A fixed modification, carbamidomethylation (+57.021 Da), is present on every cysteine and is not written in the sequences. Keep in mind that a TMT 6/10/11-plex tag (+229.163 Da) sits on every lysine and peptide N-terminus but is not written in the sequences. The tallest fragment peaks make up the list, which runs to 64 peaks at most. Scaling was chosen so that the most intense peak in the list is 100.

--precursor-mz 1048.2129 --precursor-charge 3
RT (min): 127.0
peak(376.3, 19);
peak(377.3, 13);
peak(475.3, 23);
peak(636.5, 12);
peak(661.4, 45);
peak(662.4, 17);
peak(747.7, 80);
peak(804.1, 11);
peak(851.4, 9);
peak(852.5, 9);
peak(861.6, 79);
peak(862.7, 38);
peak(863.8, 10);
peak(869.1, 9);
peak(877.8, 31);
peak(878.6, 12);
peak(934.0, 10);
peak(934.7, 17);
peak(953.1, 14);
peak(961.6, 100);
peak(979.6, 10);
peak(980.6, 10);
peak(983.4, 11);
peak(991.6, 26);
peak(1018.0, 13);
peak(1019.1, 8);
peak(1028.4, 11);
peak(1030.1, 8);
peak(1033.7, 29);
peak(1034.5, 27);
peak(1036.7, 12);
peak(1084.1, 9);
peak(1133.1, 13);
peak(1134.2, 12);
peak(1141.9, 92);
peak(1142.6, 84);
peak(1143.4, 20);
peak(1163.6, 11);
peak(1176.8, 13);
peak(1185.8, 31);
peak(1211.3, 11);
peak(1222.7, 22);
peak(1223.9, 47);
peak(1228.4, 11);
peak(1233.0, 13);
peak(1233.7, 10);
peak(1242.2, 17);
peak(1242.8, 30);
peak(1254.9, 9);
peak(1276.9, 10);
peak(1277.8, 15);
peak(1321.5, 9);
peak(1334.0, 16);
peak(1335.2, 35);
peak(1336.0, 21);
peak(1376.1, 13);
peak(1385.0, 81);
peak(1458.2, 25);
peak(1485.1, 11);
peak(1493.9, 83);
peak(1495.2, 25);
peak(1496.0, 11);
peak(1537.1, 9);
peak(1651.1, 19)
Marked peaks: 376.3 (y1), 475.3 (y2), 636.5 (b4), 661.4 (y3), 662.4 (y3 M+1), 747.7 (b12++), 804.1 (b13++), 851.4 (b7), 861.6 (y5), 862.7 (y5 M+1), 877.8 (b14++), 934.0 (b15++), 979.6 (b8), 1033.7 (y7), 1084.1 (b18++), 1141.9 (b19++), 1222.7 (b10), 1276.9 (y9), 1493.9 (b12), 1537.1 (y11)
Proposed peptides:
* FTSASGAQQDRDIFLNEGDSIWVK: confident
Modified residues: only the fixed ones
Formula: C134[13C]8H218N34[15N]2O44
Theoretical neutral mass: 3141.6137 Da
Precursor error: +1.0 ppm
Share of listed intensity explained: 41%
Bonds covered: 14 of 23
Protein: Uncharacterized protein (PAPYR_829, A0ABQ8UW42)
Protein's organism: Paratrimastix pyriformis
Precursor neutral mass: 3141.617 Da
Residues the ladder does not order: F1-A4, S5-A7, Q9-D10, R11-D12, N16-E17, S20-I21

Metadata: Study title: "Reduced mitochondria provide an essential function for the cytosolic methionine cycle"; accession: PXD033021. The sample material stems from Paratrimastix pyriformis. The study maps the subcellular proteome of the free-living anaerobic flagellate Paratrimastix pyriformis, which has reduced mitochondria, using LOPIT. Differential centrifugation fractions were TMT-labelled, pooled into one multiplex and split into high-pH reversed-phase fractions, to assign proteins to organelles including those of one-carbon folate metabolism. Sample conditions: material: cells; tmt channels: differential centrifugation subcellular fractions (LOPIT). Protease: trypsin. Acquired on Orbitrap Fusion with CID. Low-resolution MS/MS; allow 0.5 m/z on fragment masses.